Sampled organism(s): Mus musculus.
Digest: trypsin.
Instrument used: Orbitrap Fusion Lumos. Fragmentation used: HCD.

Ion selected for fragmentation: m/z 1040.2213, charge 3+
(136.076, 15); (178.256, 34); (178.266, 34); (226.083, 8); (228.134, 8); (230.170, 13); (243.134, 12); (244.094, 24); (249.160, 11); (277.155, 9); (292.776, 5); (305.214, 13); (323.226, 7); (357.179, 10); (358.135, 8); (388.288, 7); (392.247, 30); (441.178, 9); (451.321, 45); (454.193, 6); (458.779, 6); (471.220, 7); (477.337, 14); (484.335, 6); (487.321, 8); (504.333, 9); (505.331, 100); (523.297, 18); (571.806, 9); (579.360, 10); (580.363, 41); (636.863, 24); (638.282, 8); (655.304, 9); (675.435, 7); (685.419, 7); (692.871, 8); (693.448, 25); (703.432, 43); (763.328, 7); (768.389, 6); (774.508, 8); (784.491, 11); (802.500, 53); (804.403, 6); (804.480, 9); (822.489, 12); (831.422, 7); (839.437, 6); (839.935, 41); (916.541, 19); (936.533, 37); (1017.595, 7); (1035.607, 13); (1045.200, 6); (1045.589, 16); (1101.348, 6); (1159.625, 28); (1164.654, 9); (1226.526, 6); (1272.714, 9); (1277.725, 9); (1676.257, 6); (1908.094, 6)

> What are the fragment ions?
136.076 (immonium Y), 226.083 (int. NE-H2O), 228.134 (int. NL), 243.134 (int. LE), 244.094 (int. NE), 249.160 (int. YL-CO), 277.155 (int. YL), 305.214 (whole tag), 357.179 (int. ENL), 358.135 (int. NEN), 392.247 (b1), 441.178 (int. NYY), 451.321 (y1), 471.220 (int. NENL), 477.337 (a2), 487.321 (b2-H2O), 505.331 (b2), 580.363 (y2), 655.304 (int. PTVNEN), 675.435 (y3-H2O), 685.419 (b4-H2O), 693.448 (y3), 703.432 (b4), 774.508 (a5), 784.491 (b5-H2O), 802.500 (b5), 804.480 (y4-H2O), 822.489 (y4), 916.541 (b6), 936.533 (y5), 1017.595 (y6-H2O), 1035.607 (y6), 1045.589 (b7), 1159.625 (b8), 1164.654 (y7), 1272.714 (b9), 1277.725 (y8)

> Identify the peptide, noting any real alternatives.
[TMTpro]-SIPTVNENLENYYLEVNELEK[TMTpro] [99%]

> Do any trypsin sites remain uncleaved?
No, none.

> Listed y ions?
y1, y2, y3, y4, y5, y6, y7 and y8.

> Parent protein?
Lumican (Lum, P51885), residues 268 to 288.

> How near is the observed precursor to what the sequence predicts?
With a calculated m/z of 1040.2195, the error comes to +1.7 ppm.